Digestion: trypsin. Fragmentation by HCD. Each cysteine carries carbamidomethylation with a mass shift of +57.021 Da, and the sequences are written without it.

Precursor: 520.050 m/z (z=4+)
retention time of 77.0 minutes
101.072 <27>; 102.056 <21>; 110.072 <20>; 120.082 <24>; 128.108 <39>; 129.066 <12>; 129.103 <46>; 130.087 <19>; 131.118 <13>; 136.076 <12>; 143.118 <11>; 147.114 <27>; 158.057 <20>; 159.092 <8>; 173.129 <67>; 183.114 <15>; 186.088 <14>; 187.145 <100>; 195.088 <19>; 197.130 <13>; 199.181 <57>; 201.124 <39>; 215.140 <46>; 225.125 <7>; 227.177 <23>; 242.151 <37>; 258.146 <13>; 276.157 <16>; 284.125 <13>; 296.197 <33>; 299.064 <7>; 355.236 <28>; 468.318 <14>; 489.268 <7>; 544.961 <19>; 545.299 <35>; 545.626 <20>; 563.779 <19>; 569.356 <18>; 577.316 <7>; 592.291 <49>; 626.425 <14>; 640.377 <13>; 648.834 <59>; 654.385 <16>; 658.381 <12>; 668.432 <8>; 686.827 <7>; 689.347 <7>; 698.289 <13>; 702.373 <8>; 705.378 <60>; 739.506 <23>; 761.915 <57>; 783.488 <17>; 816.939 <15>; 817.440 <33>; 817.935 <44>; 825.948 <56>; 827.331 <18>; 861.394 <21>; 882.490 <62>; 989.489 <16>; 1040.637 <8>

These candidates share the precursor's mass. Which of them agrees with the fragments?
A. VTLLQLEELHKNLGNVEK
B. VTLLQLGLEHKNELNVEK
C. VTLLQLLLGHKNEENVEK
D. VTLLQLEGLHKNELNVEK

Choice C (VTLLQLLLGHKNEENVEK).

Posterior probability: 99%
Assigned peaks: 187.15 (int. TL-CO), 173.13 (a2), 882.49 (y15++), 705.38 (y12++), 648.83 (y11++), 199.18 (int. LL-CO), 761.92 (y13++), 825.95 (y14++), 592.29 (y10++), 129.10 (y1-H2O), 215.14 (int. TL), 817.94 (y14-NH3++ 13C), 201.12 (b2), 242.15 (int. LQ), 296.20 (b3-H2O), 817.44 (y14-NH3++), 355.24 (int. LLQ), 101.07 (imm. Q), 147.11 (y1), 227.18 (int. LL), 861.39 (y7), 102.06 (imm. E), 110.07 (imm. H), 195.09 (int. GH), 563.78 (y9++), 130.09 (y1-NH3), 276.16 (y2), 989.49 (y8), 183.11 (b2-H2O), 816.94 (y14-H2O++), 468.32 (int. LLQL), 258.15 (y2-H2O), 197.13 (int. TL-H2O), 668.43 (b6), 489.27 (y4)